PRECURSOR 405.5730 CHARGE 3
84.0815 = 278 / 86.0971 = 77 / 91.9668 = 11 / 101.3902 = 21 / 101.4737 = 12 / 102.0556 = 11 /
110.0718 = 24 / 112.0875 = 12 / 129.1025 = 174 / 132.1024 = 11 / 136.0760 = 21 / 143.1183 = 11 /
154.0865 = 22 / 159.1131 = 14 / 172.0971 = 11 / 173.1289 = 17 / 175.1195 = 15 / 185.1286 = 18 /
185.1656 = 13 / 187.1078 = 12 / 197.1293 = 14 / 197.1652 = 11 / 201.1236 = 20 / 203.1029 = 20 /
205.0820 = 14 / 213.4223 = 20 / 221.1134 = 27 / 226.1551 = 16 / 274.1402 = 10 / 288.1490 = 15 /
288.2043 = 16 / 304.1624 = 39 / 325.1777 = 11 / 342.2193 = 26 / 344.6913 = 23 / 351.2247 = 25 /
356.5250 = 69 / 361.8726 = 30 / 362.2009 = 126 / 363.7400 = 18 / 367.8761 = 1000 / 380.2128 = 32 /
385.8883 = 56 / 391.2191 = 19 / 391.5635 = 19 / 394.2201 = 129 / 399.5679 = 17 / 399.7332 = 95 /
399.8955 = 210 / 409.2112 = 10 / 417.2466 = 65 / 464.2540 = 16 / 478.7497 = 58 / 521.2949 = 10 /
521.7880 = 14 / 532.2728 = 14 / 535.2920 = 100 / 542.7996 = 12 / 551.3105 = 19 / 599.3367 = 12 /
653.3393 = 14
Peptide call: KLRERDERL (almost certain, 99%)
Error: +6.6 ppm
Protein: Msx2-interacting protein (SPEN, Q96T58)
Observed mass: 1213.697 Da
Peak identities:
m/z 84.0815: immonium K-NH3
m/z 399.8955: prec-NH3^3+
m/z 535.2920: y8-NH3^2+
m/z 399.7332: b6^2+
m/z 86.0971: immonium L/I
m/z 417.2466: y3
m/z 478.7497: y7-NH3^2+
m/z 342.2193: b5^2+
m/z 344.6913: y5^2+
m/z 391.2191: b6-NH3^2+
m/z 399.5679: prec-H2O^3+
m/z 288.2043: y2
m/z 464.2540: b7^2+
m/z 532.2728: y4
m/z 112.0875: immonium R-NH3
m/z 102.0556: immonium E
m/z 325.1777: y7^3+
m/z 132.1024: y1
m/z 409.2112: y6^2+

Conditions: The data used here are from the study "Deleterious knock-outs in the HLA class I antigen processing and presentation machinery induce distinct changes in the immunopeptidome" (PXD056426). organism=Homo sapiens. Sample details: strain: HAP1; material: cultured cells; extract: HLA class I immunopeptides (W6/32 immunoprecipitation). The analysis was done without digesting the sample with a protease. Mass spectrometer Q Exactive HF, fragmentation HCD.